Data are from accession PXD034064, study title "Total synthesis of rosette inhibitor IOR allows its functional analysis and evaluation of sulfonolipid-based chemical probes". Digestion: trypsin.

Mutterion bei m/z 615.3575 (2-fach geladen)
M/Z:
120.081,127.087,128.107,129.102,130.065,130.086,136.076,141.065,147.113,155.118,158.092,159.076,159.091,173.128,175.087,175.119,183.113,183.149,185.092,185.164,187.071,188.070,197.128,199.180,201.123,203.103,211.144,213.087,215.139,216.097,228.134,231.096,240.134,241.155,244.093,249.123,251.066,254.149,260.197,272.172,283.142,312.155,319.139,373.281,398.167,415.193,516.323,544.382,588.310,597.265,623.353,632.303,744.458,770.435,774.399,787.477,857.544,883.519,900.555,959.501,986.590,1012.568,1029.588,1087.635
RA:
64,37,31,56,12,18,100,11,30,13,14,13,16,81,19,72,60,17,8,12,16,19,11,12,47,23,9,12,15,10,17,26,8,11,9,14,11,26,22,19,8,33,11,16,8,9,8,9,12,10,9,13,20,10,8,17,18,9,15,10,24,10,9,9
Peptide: VTELNEK(+43.01)LLK
How sure: high, 90%
Competing matches: none in contention
Mods: carbamylation on K7 | Chemical formula: C54H96N14O18 | Calculated monoisotopic mass: 1228.7027 Da | Precursor error: -1.8 ppm | Protein: isoleucine--tRNA ligase (PTSG_12343, F2UBS1) | Order not fixed by the main ion series: V1-T2, L4-E6
Peak assignments:
y1: 147.113
y2: 260.197
y3: 373.281
y4: 544.382
y7: 900.555
y8: 1029.588
b2: 201.123
y1-H2O: 129.102
y1-NH3: 130.086
y6-NH3: 770.435
y7-NH3: 883.519
y8-NH3: 1012.568
b2-H2O: 183.113
b3-H2O: 312.155
a2: 173.128
int NEK(+43.01): 415.193